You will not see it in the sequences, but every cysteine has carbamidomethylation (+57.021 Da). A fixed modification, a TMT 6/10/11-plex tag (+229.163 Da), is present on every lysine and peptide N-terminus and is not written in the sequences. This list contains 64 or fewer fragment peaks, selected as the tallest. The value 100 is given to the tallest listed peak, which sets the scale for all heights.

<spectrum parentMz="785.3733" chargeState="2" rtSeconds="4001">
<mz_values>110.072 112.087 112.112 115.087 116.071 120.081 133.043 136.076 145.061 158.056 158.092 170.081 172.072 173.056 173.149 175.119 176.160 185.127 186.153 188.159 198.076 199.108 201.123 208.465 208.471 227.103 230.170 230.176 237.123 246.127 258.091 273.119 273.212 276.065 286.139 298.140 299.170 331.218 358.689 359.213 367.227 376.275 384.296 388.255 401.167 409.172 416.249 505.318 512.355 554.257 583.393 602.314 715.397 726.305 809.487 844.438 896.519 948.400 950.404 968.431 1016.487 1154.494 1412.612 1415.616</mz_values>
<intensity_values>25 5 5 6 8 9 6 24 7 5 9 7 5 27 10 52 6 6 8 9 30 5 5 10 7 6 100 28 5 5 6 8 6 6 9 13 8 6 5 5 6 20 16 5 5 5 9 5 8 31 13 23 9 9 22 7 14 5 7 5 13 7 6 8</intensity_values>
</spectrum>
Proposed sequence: WGELEGDTYDR
Assignment confidence: 0.99
Backbone bonds with an ion: 6 of 10 | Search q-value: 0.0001 | Source protein: 5-cytosine rRNA methyltransferase NSUN4 (NSUN4, Q96CB9) | Position in protein: 241-251 | Protein's organism: Homo sapiens | Residues the ladder does not order: G2-E3, G6-D7, T8-D10
Annotation: {"175.12": "y_1 +R", "554.26": "y_4 +TYD", "726.31": "y_6 +GD", "968.43": "y_8 +LE", "1154.49": "y_10 +GE", "416.25": "b_1 +W", "602.31": "b_3 +GE", "715.40": "b_4 +L", "844.44": "b_5 +E", "1016.49": "b_7 +GD", "158.09": "y_1-NH3", "273.12": "y_2-NH3", "388.26": "a_1", "112.09": "immonium R-NH3", "136.08": "immonium Y", "230.17": "whole tag"}

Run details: The sample comes from Homo sapiens. Sample details: run type: fraction series; material: cells; fraction: 1. Enzymatic digestion was performed using trypsin. The fragmentation method was HCD, and the measurements were made on Q Exactive HF.